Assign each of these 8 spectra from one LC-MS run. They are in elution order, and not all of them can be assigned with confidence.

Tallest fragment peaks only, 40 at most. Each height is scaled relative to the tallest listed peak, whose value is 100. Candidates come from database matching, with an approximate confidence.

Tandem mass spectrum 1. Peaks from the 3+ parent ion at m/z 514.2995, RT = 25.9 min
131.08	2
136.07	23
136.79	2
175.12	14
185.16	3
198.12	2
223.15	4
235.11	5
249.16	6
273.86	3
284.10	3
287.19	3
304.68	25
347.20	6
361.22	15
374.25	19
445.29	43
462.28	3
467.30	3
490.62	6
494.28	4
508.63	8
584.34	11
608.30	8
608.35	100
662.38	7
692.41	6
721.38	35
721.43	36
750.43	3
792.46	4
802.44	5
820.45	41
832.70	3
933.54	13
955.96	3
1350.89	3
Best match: ASSKYALVIYAAKR
Match confidence: almost certain, 99%
Not ruled out: none found
Theoretical neutral mass: 1539.8773 Da | Precursor mass error: -0.4 ppm | Protein match: DNA-directed RNA polymerase subunit omega (rpoZ, A0QWT1)
Annotation:
* 131.08 = a2
* 136.07 = immonium Y
* 175.12 = y1
* 223.15 = y4(2+)
* 235.11 = int(YA)
* 304.68 = y5(2+)
* 361.22 = y6(2+)
* 374.25 = y3
* 445.29 = y4
* 467.30 = y8(2+)
* 490.62 = y13(3+)
* 508.63 = prec-17(3+)
* 584.34 = y10(2+)
* 608.30 = b6
* 608.35 = y5
* 721.38 = b7
* 721.43 = y6
* 792.46 = a8
* 802.44 = b8-18
* 820.45 = b8
* 933.54 = b9

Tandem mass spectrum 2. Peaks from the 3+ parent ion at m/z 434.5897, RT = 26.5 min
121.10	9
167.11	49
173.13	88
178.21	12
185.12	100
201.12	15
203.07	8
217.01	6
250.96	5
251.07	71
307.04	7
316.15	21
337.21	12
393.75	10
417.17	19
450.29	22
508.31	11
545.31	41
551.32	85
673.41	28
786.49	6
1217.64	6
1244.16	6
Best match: SLSDLLKGKQGR
Match confidence: highly likely, 90%
Not ruled out: none found
Theoretical neutral mass: 1300.7463 Da | Precursor mass error: +0.7 ppm | Protein match: DNA-directed RNA polymerase subunit beta' (rpoC, A0QS66)
Annotation:
* 173.13 = a2
* 201.12 = b2
* 203.07 = int(SD)
* 316.15 = int(LSD)
* 337.21 = y6(2+)
* 393.75 = y7(2+)
* 450.29 = y8(2+)
* 545.31 = y5
* 551.32 = y10(2+)
* 673.41 = y6
* 786.49 = y7

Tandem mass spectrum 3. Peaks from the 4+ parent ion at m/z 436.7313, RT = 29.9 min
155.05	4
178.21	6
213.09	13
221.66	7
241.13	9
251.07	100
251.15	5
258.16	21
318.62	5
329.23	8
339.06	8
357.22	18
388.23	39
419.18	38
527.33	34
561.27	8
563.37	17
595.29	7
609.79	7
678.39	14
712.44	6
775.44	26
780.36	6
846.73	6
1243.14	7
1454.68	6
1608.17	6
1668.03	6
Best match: TRVIGPDDDPDFLRK
Match confidence: highly likely, 90%
Not ruled out: none found
Theoretical neutral mass: 1742.8951 Da | Precursor mass error: +0.5 ppm | Protein match: Uncharacterized protein (MSMEG_0976, A0QR40)
Annotation:
* 213.09 = int(PD)
* 241.13 = b2-17
* 258.16 = b2
* 329.23 = a3
* 357.22 = b3
* 388.23 = y6(2+)
* 527.33 = b5
* 563.37 = y4
* 678.39 = y5
* 775.44 = y6

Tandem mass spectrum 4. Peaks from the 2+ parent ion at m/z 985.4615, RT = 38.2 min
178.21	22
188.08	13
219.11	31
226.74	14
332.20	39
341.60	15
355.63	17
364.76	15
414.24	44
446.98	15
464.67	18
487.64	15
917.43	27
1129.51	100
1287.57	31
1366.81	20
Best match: FALYSTGTPDSAESEPAAR
Match confidence: highly likely, 90%
Not ruled out: none found
Theoretical neutral mass: 1968.9065 Da | Precursor mass error: +1.0 ppm | Protein match: Lipid droplet-associated protein (MSMEG_5225, A0R2T3)
Annotation:
* 219.11 = b2
* 332.20 = b3
* 414.24 = y4
* 917.43 = y9
* 1129.51 = y11
* 1287.57 = y13

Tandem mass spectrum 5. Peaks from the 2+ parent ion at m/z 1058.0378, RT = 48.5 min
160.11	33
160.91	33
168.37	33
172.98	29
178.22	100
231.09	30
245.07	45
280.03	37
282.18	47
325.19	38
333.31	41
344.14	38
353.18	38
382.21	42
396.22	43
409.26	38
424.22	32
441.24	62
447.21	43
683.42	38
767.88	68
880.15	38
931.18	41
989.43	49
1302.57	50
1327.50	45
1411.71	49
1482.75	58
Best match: AAANLGINLSRNESASVEDLA
Match confidence: about even, 60%
Not ruled out: none found
Annotation:
* 424.22 = b5-17
* 441.24 = b5
* 447.21 = y4
* 1411.71 = b14
* 1482.75 = b15

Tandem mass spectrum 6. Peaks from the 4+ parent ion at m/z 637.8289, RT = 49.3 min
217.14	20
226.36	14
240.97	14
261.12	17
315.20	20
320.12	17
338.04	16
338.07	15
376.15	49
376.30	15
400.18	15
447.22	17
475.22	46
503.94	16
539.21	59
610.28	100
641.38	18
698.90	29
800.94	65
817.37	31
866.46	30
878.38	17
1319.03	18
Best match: M(ox)LAGLGEEMGFDVNTPWKKLPAK
Match confidence: highly likely, 90%
Not ruled out: none found
Theoretical neutral mass: 2547.2866 Da | Precursor mass error: -0.0 ppm | Protein match: UvrABC system protein A (uvrA, A0QYW4)
Annotation:
* 261.12 = b2
* 315.20 = y3
* 320.12 = int(GFD)
* 641.38 = y11(2+)
* 698.90 = y12(2+)
* 800.94 = y14(2+)
* 817.37 = b8
* 866.46 = y15(2+)

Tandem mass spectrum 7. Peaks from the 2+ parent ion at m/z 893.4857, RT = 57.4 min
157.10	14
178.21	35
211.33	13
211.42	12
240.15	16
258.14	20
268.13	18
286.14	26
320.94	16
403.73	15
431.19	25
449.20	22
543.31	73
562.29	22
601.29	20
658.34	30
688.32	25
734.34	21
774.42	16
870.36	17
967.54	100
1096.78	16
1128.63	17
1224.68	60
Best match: SPTYIGSLPLVDPVAEK
Match confidence: highly likely, 90%
Not ruled out: none found
Theoretical neutral mass: 1784.9560 Da | Precursor mass error: +0.5 ppm | Protein match: FAD-containing monooxygenase EthA (ethA, A0R665)
Annotation:
* 157.10 = a2
* 258.14 = a3
* 268.13 = b3-18
* 286.14 = b3
* 431.19 = b4-18
* 449.20 = b4
* 543.31 = y5
* 562.29 = b5
* 601.29 = b6-18
* 658.34 = y6
* 967.54 = y9
* 1128.63 = b11
* 1224.68 = y12

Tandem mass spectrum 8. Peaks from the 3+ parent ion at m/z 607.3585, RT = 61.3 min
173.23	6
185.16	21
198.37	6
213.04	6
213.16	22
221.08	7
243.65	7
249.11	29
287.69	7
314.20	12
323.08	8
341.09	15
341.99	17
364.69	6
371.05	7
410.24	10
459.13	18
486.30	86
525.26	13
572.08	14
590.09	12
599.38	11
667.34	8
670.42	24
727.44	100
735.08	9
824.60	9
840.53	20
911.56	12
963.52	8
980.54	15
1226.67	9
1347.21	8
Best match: LVTPLAQDAALGALPTLR
Match confidence: highly likely, 90%
Not ruled out: none found
Theoretical neutral mass: 1819.0567 Da | Precursor mass error: -1.7 ppm | Protein match: Short-chain dehydrogenase/reductase SDR (MSMEI_0857, I7FX58)
Annotation:
* 185.16 = a2
* 213.16 = b2
* 243.65 = y4(2+)
* 314.20 = b3
* 410.24 = int(PLAQ)
* 486.30 = y4
* 525.26 = int(PLAQD)
* 599.38 = y5
* 670.42 = y6
* 727.44 = y7
* 840.53 = y8
* 911.56 = y9
* 980.54 = b10

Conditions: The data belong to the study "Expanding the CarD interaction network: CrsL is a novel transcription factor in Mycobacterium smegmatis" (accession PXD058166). Material from Mycolicibacterium smegmatis was analysed. Conditions of this sample: material: cells; genotype: wild type (untagged); time: exponential phase (6 h); medium: Middlebrook 7H9 with 0.2% glycerol and 0.05% Tween 80; extract: anti-FLAG immunoprecipitation eluate. The protease used was trypsin. Spectra were acquired by HCD fragmentation; the instrument was Orbitrap Fusion Lumos.